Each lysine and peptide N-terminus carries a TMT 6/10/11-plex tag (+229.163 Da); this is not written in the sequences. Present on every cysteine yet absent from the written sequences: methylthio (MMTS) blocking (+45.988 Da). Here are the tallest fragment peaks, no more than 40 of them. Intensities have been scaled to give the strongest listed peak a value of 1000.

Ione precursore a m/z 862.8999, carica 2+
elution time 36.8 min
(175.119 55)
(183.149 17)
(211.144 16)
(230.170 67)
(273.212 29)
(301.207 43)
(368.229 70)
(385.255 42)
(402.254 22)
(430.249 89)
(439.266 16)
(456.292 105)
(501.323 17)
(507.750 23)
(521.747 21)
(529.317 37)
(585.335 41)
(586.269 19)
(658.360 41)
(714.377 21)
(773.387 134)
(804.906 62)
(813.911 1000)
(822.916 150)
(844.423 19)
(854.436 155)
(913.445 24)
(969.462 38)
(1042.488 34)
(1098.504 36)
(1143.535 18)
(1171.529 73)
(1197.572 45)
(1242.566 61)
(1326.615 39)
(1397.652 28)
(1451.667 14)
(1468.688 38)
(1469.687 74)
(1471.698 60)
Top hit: AEVEDAS(+79.97)EEAPLR (99%)
Species: Mus musculus
Observed mass: 1723.785 Da
Specificity: one end was not made by the enzyme
Residues whose order the peaks leave open: P11-L12
Ion assignments: 175.119 (y_1); 183.149 (internal PL-CO); 211.144 (internal PL); 230.170 (cleaved tag); 273.212 (a_1); 301.207 (b_1); 368.229 (y_3-NH3); 385.255 (y_3); 402.254 (a_2); 430.249 (b_2); 439.266 (y_4-NH3); 456.292 (y_4); 501.323 (a_3); 529.317 (b_3); 585.335 (y_5); 658.360 (b_4); 714.377 (y_6); 773.387 (b_5); 813.911 (parent-H3PO4^2); 844.423 (b_6); 854.436 (y_8-H3PO4); 913.445 (b_7-H3PO4); 969.462 (y_9-H3PO4); 1042.488 (b_8-H3PO4); 1098.504 (y_10-H3PO4); 1171.529 (b_9-H3PO4); 1197.572 (y_11-H3PO4); 1242.566 (b_10-H3PO4); 1326.615 (y_12-H3PO4)

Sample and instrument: In terms of species, the sample is from Mus musculus. Sample conditions: strain: C57BL/6J; material: quadriceps muscle; extract: TiO2 phosphopeptide enrichment (acetyl-lysine flow-through); sex: female; mixed groups: young, aged, aged + Corylin, pooled reference. Proteolytic enzyme: trypsin. Tandem mass spectra were obtained on Orbitrap Fusion Lumos.